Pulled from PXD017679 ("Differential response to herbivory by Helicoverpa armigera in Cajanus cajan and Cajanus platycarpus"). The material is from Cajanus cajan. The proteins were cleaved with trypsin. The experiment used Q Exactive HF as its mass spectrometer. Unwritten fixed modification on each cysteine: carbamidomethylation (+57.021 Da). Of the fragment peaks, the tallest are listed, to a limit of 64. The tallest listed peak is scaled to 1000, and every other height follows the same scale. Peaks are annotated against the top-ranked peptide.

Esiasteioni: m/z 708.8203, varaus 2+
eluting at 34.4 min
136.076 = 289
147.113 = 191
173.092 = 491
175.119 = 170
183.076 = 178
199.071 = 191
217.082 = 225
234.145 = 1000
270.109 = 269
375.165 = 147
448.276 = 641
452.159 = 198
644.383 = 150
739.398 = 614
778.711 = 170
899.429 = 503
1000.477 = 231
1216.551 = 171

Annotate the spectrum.
y2 at 234.145 | y4 at 448.276 | y6 at 739.398 | y7 at 899.429 | a2 at 173.092 | immonium Y at 136.076 | b3-H2O at 270.109 | y8 at 1000.477 | internal-SE at 217.082 | internal-CYQ at 452.159 | internal-SE-H2O at 199.071 | y1 at 147.113 | b2-H2O at 183.076 | y10 at 1216.551

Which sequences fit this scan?
  EASETCYQTISK (prob. 99%)

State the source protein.
Lysosomal Pro-X carboxypeptidase (KK1_026339, A0A151SAM3), residues 243 to 254.